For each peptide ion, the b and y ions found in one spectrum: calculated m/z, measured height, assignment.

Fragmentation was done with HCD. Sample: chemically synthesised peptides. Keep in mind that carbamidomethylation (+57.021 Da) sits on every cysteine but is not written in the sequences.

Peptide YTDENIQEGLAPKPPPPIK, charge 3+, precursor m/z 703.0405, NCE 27
147.113	14	y1
260.197	4	y2
265.118	48	b2
357.250	12	y3
380.145	10	b3
437.281	8	y8^2
454.302	5	y4
472.800	12	y9^2
509.188	11	b4
557.853	8	y11^2
622.374	14	y12^2
623.231	6	b5
648.408	30	y6
686.403	66	y13^2
736.315	7	b6
742.945	29	y14^2
799.967	43	y15^2
864.488	22	y16^2
873.556	36	y8
922.002	100	y17^2
944.593	15	y9
972.525	37	y18^2
1050.438	7	b9
1114.698	11	y11
1243.741	7	y12

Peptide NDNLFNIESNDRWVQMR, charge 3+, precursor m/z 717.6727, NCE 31
175.119	3	y1
230.077	11	b2
306.159	1	y2
344.120	6	b3
438.237	4	y6^2
457.204	3	b4
552.772	1	y8^2
596.288	5	y9^2
660.809	8	y10^2
717.351	100	y11^2
719.366	1	y5
774.373	22	y12^2
847.907	39	y13^2
875.467	1	y6
904.449	13	y14^2
961.471	12	y15^2
1018.984	3	y16^2

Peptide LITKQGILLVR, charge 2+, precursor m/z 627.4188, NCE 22
175.119	11	y1
227.175	16	b2
274.187	5	y2
328.223	11	b3
387.271	8	y3
456.318	9	b4
463.811	16	y8^2
500.355	9	y4
514.335	100	y9^2
570.877	13	y10^2
584.377	20	b5
613.440	3	y5
641.398	4	b6
670.461	33	y6
754.482	6	b7
798.520	51	y7
867.566	4	b8
926.615	10	y8
980.650	4	b9
1027.662	24	y9
1079.719	7	b10

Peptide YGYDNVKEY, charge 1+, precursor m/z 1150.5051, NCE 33
221.092	25	b2
384.155	15	b3
439.219	100	y3
499.182	69	b4
538.287	19	y4
613.225	70	b5
652.330	13	y5
712.294	98	b6
767.357	12	y6
840.389	16	b7
930.420	7	y7
969.431	74	b8
987.442	8	y8

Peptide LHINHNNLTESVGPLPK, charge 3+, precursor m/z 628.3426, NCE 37
147.113	24	y1
244.166	100	y2
251.150	65	b2
357.250	4	y3
364.234	10	b3
365.193	29	b6^2
422.215	60	b7^2
454.302	8	y4
478.277	4	b4
478.757	11	b8^2
511.324	35	y5
529.281	4	b9^2
610.392	11	y6
615.336	7	b5
697.424	24	y7
703.375	8	y13^2
826.467	24	y8
843.422	13	b7
927.515	33	y9
956.506	6	b8

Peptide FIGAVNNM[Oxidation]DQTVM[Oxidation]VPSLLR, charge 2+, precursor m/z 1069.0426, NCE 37
175.119	20	y1
261.160	16	b2
288.203	8	y2
318.181	40	b3
389.218	12	b4
401.287	4	y3
488.319	5	y4
585.372	100	y5
602.330	1	b6
684.440	20	y6
831.476	14	y7
930.544	7	y8
1031.592	8	y9
1159.650	5	y10
1274.677	4	y11
1421.713	1	y12

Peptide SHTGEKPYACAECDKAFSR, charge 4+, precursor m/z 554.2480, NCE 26
225.098	38	b2
262.151	2	y2
304.679	5	y5^2
326.146	7	b3
409.219	3	y3
442.208	5	y7^2
450.714	1	b8^2
480.257	9	y4
512.210	5	b5
525.562	24	y13^3
542.248	5	y9^2
566.248	1	b10^2
568.261	3	y14^3
601.767	2	b11^2
602.591	2	b16^3
608.352	2	y5
611.275	2	y15^3
622.263	9	y10^2
630.282	25	y16^3
640.305	4	b6
657.782	13	y11^2
663.965	100	y17^3
666.288	4	b12^2
723.378	1	y6
739.314	6	y12^2
787.840	24	y13^2
803.817	5	b14^2
867.864	2	b15^2
883.409	2	y7
1083.489	1	y9

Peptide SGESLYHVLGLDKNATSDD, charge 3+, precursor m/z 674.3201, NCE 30
134.045	74	y1
145.061	100	b2
249.072	80	y2
274.103	62	b3
336.104	26	y3
361.135	18	b4
387.674	13	b7^2
437.151	13	y4
437.209	7	b8^2
474.219	9	b5
489.722	4	y9^2
508.189	4	y5
622.231	7	y6
636.317	2	b12^2
637.283	3	b6
692.839	22	y13^2
700.364	13	b13^2
750.326	16	y7
757.386	10	b14^2
774.342	42	b7
792.904	11	b15^2
830.912	9	y15^2
843.428	11	b16^2
865.353	31	y8
873.410	42	b8
874.429	59	y16^2
938.950	16	y17^2
944.458	10	b18^2
967.461	16	y18^2
978.437	5	y9
986.494	17	b9
1035.459	48	y10
1043.516	16	b10
1148.543	31	y11
1156.600	9	b11
1247.611	15	y12
1271.627	8	b12
1384.670	4	y13

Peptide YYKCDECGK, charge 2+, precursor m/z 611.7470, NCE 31
147.113	15	y1
204.134	15	y2
327.134	7	b2
364.165	18	y3
448.684	57	y7^2
493.208	14	y4
530.215	43	y8^2
608.234	20	y5
768.265	100	y6
896.360	83	y7
1059.423	8	y8

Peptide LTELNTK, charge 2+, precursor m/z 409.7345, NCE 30
147.113	45	y1
215.139	19	b2
248.160	23	y2
344.182	11	b3
362.203	31	y3
475.287	33	y4
604.330	66	y5
672.356	3	b6
705.378	100	y6

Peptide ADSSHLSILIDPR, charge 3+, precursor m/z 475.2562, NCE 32
136.589	1	y2^2
175.119	5	y1
187.071	4	b2
250.645	1	y4^2
272.172	100	y2
307.187	1	y5^2
349.659	1	b7^2
387.199	3	y3
406.201	1	b8^2
498.194	2	b5
500.283	5	y4
532.317	1	y9^2
611.278	5	b6
613.367	5	y5
619.349	1	y11^2
625.325	1	b12^2
676.862	1	y12^2
698.310	9	b7
726.451	1	y6
811.394	6	b8
813.483	3	y7
924.479	3	b9
926.567	1	y8

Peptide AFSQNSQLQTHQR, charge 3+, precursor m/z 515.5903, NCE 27
175.119	1	y1
219.113	15	b2
220.622	1	y3^2
271.146	1	y4^2
303.178	2	y2
306.145	2	b3
335.175	1	y5^2
391.717	1	y6^2
434.203	1	b4
440.236	3	y3
455.746	1	y7^2
499.262	8	y8^2
541.284	6	y4
556.284	21	y9^2
620.313	10	y10^2
663.829	100	y11^2
669.343	6	y5
737.363	5	y12^2
763.337	1	b7
782.427	4	y6
910.485	2	y7
997.517	2	y8
1111.560	2	y9